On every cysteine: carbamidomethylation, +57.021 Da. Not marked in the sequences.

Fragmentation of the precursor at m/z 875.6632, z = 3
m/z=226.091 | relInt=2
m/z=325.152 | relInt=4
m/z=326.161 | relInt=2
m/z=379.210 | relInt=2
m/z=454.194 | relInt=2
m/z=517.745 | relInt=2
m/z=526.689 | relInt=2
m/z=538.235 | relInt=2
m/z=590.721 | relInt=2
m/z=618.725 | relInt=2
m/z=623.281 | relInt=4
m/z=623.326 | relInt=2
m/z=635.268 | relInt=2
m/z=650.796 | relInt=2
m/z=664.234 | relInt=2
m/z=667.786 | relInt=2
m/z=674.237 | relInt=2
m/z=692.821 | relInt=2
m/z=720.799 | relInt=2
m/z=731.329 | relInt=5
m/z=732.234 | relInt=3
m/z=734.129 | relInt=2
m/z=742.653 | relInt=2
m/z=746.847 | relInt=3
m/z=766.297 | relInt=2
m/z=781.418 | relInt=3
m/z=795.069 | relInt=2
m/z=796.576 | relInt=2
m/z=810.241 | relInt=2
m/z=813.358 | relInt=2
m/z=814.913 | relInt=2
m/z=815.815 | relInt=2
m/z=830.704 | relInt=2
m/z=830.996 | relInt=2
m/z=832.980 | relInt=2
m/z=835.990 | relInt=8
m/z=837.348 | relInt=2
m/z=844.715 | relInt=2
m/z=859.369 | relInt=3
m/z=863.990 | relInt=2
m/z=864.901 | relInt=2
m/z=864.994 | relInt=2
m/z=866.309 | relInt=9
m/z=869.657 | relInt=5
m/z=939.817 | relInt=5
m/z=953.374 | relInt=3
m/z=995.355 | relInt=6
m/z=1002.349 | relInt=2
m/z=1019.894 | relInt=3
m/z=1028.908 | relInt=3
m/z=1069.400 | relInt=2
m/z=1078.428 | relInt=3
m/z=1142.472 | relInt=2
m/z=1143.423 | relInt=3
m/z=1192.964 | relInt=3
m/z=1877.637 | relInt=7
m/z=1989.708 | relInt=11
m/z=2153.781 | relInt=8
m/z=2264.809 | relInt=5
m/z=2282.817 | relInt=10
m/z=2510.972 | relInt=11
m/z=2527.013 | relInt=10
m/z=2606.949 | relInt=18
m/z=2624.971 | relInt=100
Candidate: ENVEYIEREES[Phospho]DGEY[Phospho]DEFGR (highly likely)
Formula: C104H151N27O49P2; Monoisotopic mass: 2623.9629 Da; Mass error: +1.8 ppm; Intensity explained: 54%; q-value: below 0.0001; Taxon: Homo sapiens; Residues the ladder does not order: E1-V3, E7-E9, E10-D12, D16-E17, F18-R20
Interpreted peaks:
m/z=226.091 | relInt=2 | annotation=none
m/z=325.152 | relInt=4 | annotation=b3-H2O
m/z=326.161 | relInt=2 | annotation=none
m/z=379.210 | relInt=2 | annotation=y3
m/z=454.194 | relInt=2 | annotation=b4-H2O
m/z=517.745 | relInt=2 | annotation=none
m/z=526.689 | relInt=2 | annotation=y8²⁺
m/z=538.235 | relInt=2 | annotation=none
m/z=590.721 | relInt=2 | annotation=none
m/z=618.725 | relInt=2 | annotation=y10-H3PO4²⁺
m/z=623.281 | relInt=4 | annotation=y5
m/z=623.326 | relInt=2 | annotation=none
m/z=635.268 | relInt=2 | annotation=b5
m/z=650.796 | relInt=2 | annotation=none
m/z=664.234 | relInt=2 | annotation=none
m/z=667.786 | relInt=2 | annotation=none
m/z=674.237 | relInt=2 | annotation=none
m/z=692.821 | relInt=2 | annotation=none
m/z=720.799 | relInt=2 | annotation=b11-H2O²⁺
m/z=731.329 | relInt=5 | annotation=b6-NH3
m/z=732.234 | relInt=3 | annotation=y11²⁺
m/z=734.129 | relInt=2 | annotation=none
m/z=742.653 | relInt=2 | annotation=none
m/z=746.847 | relInt=3 | annotation=none
m/z=766.297 | relInt=2 | annotation=none
m/z=781.418 | relInt=3 | annotation=none
m/z=795.069 | relInt=2 | annotation=none
m/z=796.576 | relInt=2 | annotation=none
m/z=810.241 | relInt=2 | annotation=none
m/z=813.358 | relInt=2 | annotation=none
m/z=814.913 | relInt=2 | annotation=none
m/z=815.815 | relInt=2 | annotation=b13²⁺
m/z=830.704 | relInt=2 | annotation=none
m/z=830.996 | relInt=2 | annotation=none
m/z=832.980 | relInt=2 | annotation=none
m/z=835.990 | relInt=8 | annotation=none
m/z=837.348 | relInt=2 | annotation=none
m/z=844.715 | relInt=2 | annotation=none
m/z=859.369 | relInt=3 | annotation=none
m/z=863.990 | relInt=2 | annotation=none
m/z=864.901 | relInt=2 | annotation=none
m/z=864.994 | relInt=2 | annotation=none
m/z=866.309 | relInt=9 | annotation=y6
m/z=869.657 | relInt=5 | annotation=precursor-H2O³⁺
m/z=939.817 | relInt=5 | annotation=none
m/z=953.374 | relInt=3 | annotation=none
m/z=995.355 | relInt=6 | annotation=y7
m/z=1002.349 | relInt=2 | annotation=none
m/z=1019.894 | relInt=3 | annotation=none
m/z=1028.908 | relInt=3 | annotation=none
m/z=1069.400 | relInt=2 | annotation=none
m/z=1078.428 | relInt=3 | annotation=none
m/z=1142.472 | relInt=2 | annotation=y18-H3PO4²⁺
m/z=1143.423 | relInt=3 | annotation=none
m/z=1192.964 | relInt=3 | annotation=none
m/z=1877.637 | relInt=7 | annotation=y14
m/z=1989.708 | relInt=11 | annotation=none
m/z=2153.781 | relInt=8 | annotation=y16
m/z=2264.809 | relInt=5 | annotation=y17-H2O
m/z=2282.817 | relInt=10 | annotation=y17
m/z=2510.972 | relInt=11 | annotation=none
m/z=2527.013 | relInt=10 | annotation=none
m/z=2606.949 | relInt=18 | annotation=none
m/z=2624.971 | relInt=100 | annotation=precursor

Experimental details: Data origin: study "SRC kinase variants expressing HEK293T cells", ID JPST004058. Sample organism: Homo sapiens. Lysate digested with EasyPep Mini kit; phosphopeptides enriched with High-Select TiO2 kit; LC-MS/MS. Experimental condition: strain: HEK293T; material: cell lysate; extract: TiO2 phosphopeptide enrichment. The sample was digested using trypsin.